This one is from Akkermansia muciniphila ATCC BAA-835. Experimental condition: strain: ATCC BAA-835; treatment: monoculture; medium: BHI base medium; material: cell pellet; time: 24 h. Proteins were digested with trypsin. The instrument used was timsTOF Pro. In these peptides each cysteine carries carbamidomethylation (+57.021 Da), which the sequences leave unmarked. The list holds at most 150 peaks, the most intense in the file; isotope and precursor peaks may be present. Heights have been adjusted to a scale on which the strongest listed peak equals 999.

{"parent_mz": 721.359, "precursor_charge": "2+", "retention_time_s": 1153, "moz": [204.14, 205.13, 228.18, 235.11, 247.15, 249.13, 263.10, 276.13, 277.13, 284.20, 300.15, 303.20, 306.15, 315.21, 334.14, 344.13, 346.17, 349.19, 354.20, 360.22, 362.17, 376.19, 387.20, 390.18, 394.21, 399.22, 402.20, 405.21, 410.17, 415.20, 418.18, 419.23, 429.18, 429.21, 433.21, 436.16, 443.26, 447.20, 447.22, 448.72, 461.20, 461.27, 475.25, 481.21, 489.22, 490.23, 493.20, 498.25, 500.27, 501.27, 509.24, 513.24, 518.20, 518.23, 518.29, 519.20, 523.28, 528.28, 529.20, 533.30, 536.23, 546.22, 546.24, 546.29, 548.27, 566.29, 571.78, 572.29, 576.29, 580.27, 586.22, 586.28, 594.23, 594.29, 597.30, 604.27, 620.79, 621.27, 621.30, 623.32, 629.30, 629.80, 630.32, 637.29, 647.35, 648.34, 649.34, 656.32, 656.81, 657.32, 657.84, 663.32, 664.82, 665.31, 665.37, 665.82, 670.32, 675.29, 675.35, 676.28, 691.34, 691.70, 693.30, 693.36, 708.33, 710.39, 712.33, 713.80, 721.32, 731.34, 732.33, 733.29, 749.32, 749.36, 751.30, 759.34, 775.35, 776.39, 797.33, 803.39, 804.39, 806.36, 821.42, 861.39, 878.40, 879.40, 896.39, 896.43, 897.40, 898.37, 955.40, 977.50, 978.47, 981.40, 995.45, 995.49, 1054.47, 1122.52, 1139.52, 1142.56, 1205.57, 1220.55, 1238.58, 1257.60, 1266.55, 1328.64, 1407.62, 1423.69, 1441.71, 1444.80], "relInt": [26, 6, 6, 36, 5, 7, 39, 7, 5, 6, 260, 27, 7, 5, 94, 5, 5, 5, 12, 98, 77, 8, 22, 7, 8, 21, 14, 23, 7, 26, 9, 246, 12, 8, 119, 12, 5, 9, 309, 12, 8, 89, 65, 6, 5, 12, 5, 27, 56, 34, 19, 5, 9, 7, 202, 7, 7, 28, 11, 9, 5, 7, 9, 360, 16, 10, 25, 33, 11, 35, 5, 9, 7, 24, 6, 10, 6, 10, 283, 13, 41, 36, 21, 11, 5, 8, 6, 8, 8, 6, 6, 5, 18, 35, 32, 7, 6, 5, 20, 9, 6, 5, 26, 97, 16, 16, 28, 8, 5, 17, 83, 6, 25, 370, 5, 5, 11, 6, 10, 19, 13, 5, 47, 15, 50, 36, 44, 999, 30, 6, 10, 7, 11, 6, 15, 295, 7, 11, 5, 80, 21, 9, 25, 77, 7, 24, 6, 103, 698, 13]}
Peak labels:
896.43,y8
1441.71,precursor
749.36,y7
546.29,b5
447.22,b4
995.49,y9
621.30,y6
300.15,b3
419.23,a4
518.29,a5
433.21,internal ADFV
360.22,y4
693.36,b6
334.14,internal ADF
461.27,y5
732.33,y7-NH3
1142.56,y10
1257.60,y11
362.17,internal DFV
821.42,b7
629.30,y11 2+
263.10,internal DF
235.11,internal DF-CO
629.80,y11 2+ isotope
572.29,y10 2+ isotope
665.37,a6
528.28,b5-H2O
303.20,y3
498.25,y9 2+
204.14,y2
571.78,y10 2+
1238.58,b11
1328.64,y12
675.35,b6-H2O
509.24,internal DFVF
664.82,y12 2+
731.34,y7-H2O
448.72,y8 2+
436.16,internal FQC
978.47,y9-NH3
604.27,y6-NH3
394.21,internal FVF
429.21,b4-H2O
276.13,internal FQ
443.26,y5-H2O
1139.52,b10
Possible sequences:
1. LADFVFQCTGVGK (prob. 99%)
PTMs: only the fixed ones | Calculated monoisotopic mass: 1440.7071 Da | Bonds covered: 11 of 12 | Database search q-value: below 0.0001 | Protein match: Alcohol dehydrogenase zinc-binding domain protein (Amuc_2116, B2UPP7) | Protein positions: 253-265 | Measured neutral mass: 1440.703 Da